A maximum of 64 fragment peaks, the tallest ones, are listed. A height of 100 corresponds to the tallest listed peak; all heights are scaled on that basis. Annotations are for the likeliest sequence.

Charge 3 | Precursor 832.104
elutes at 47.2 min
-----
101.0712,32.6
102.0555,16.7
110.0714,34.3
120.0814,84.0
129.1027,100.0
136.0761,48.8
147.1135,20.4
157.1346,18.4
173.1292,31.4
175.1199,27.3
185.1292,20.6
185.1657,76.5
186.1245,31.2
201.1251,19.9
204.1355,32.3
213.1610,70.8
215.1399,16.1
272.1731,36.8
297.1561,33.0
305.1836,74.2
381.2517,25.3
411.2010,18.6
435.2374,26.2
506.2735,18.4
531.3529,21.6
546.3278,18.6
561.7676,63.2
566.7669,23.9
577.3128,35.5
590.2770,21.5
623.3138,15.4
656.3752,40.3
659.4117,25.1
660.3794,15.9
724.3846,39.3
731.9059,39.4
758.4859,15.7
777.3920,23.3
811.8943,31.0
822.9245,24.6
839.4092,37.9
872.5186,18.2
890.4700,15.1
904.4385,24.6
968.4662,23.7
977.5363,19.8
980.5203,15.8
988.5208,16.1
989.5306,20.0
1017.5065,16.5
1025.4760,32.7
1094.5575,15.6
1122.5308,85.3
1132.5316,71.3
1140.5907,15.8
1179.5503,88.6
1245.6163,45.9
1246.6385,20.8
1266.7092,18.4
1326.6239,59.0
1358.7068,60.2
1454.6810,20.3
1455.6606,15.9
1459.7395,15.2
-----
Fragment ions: 175.1199: y1+ +R, 272.1731: y2+ +P, 435.2374: y3+ +Y, 506.2735: y4+ +A, 577.3128: y5+ +A, 724.3846: y6+ +F, 839.4092: y7+ +D, 1025.4760: y9+ +GE, 1122.5308: y10+ +P, 561.7676: y10++, 1179.5503: y11+ +G, 590.2770: y11++, 1326.6239: y12+ +F, 1454.6810: y13+ +Q, 811.8943: y15++ +PA, 213.1610: b2+ +VI, 659.4117: b6+, 758.4859: b7+ +V, 411.2010: y7-H2O++, 381.2517: b4-H2O+, 185.1657: a2+, 173.1292: internal SL-CO, 201.1251: internal SL, 297.1561: internal PAQ, 101.0712: immonium Q, 102.0555: immonium E, 120.0814: immonium F, 136.0761: immonium Y
Sequences that fit:
#1 VIVSLFVNPAQFGPGEDFAAYPR | high, 99%
Explained intensity: 52%
Cleavages seen: 16 of 22
Protein's organism: Nitratidesulfovibrio vulgaris
Neutral mass: 2493.290 Da
Stretches of unproven order: V1-I2, V3-F6, P9-A10, G15-E16

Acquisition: Species listed for the study: Nitratidesulfovibrio vulgaris str. Hildenborough and Methanococcus maripaludis S2. Sample details: material: whole cells; medium: CCMA medium, anaerobic, 37 °C; time: stationary phase. Protein digestion was performed with trypsin. Measured on Orbitrap Exploris 480 (HCD).